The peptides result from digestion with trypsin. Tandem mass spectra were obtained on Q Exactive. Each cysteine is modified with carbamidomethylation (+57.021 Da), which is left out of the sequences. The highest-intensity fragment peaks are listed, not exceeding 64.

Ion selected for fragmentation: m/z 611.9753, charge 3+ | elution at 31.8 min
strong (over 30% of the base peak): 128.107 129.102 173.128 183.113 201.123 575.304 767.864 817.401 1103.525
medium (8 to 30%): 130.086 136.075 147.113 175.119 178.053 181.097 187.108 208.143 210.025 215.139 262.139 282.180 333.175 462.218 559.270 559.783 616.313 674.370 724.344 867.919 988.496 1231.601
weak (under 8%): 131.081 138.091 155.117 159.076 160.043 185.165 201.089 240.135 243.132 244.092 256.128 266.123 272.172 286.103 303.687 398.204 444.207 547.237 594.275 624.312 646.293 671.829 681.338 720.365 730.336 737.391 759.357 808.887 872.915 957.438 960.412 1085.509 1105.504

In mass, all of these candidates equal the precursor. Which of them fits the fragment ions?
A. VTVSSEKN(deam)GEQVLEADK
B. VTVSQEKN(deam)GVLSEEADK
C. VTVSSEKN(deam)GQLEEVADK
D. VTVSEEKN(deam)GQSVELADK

Answer: A
The matched b and y ions number 15 for A, 9 for B, 12 for C and 10 for D.

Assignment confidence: 0.99
Annotated peaks: y1 147.11, y2 262.14, y3 333.18, y4 462.22, y5 575.30, y6 674.37, y9 988.50, y10 1103.53, y11 1231.60, y11^2 616.31, y13^2 724.34, y14^2 767.86, y15^2 817.40, y16^2 867.92, b2 201.12, y1-18 129.10, y1-17 130.09, y4-18 444.21, y10-18 1085.51, y12-18^2 671.83, y14-17^2 759.36, y15-17^2 808.89, b2-18 183.11, b3-18 282.18, a2 173.13, VS internal 187.11, LE-28 internal 215.14, LE internal 243.13